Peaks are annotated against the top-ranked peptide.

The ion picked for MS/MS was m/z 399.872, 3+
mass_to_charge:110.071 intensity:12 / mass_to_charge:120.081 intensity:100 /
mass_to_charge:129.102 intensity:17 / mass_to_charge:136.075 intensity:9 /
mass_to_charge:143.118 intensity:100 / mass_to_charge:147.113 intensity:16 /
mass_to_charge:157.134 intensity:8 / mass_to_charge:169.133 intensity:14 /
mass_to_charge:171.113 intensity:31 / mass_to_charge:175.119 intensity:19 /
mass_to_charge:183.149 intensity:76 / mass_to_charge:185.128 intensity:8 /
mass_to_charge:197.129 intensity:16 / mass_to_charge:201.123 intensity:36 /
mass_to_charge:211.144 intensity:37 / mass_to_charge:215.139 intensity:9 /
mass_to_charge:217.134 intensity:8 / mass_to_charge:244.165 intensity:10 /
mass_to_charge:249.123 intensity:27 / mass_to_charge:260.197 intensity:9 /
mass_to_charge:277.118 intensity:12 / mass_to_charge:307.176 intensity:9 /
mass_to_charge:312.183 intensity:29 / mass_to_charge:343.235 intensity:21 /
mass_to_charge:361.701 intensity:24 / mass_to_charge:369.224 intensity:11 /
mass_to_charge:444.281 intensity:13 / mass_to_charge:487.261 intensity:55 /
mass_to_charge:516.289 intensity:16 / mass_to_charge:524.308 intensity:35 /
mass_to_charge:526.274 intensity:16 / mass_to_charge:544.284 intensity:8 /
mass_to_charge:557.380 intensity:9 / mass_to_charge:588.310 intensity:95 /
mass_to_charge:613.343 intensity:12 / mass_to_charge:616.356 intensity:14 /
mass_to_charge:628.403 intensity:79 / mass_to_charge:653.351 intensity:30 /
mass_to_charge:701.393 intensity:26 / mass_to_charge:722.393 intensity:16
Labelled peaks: y1 175.119, y4 526.274, y6 722.393, y6(2+) 361.701, Imm-H 110.071, Imm-F 120.081
Top candidate: NDFVPVVDHR
Assignment confidence: 90%
Molecular formula: C53H80N16O16; Share of listed intensity explained: 17%; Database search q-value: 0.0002; Measured neutral mass: 1196.594 Da

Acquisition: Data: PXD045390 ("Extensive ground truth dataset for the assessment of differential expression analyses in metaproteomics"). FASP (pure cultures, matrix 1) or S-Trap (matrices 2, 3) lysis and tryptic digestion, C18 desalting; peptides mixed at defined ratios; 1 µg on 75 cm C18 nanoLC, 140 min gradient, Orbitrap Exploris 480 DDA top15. Digest: trypsin. Measured on Orbitrap Exploris 480 (HCD).